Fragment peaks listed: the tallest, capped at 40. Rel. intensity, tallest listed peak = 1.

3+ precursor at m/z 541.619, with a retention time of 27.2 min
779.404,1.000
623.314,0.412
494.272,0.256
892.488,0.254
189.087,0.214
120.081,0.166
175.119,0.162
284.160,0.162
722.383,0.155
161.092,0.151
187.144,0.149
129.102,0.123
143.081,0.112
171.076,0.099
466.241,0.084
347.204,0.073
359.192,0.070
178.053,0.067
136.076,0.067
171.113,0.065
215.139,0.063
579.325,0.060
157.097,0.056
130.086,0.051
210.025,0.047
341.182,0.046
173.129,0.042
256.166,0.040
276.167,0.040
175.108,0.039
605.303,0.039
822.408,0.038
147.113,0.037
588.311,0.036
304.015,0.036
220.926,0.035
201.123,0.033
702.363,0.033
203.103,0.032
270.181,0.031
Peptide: TTLKEEVNELQYR
P(correct): 0.90
Elemental formula: C70H115N19O25; Monoisotopic mass: 1621.8312 Da; Bonds covered: 6 of 12; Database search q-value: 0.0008; Protein match: Protein Spindly (SPDL1, Q96EA4); Position in protein: 178-190; Species: Homo sapiens; Observed mass: 1621.835 Da
Fragment ions:
y1 175.119
y3 466.241
y4 579.325
y6 822.408
b2 203.103
b6 702.363
a2 175.108
imm Y 136.076

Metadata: The sample originates from Homo sapiens. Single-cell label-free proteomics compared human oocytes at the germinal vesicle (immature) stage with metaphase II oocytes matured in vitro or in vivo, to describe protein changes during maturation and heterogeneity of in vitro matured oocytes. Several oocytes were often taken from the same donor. Conditions of this sample: material: oocyte (single cell); time: metaphase II; treatment: in vivo maturation. Protein digestion was performed with trypsin. Instrument and fragmentation method: Q Exactive HF, HCD.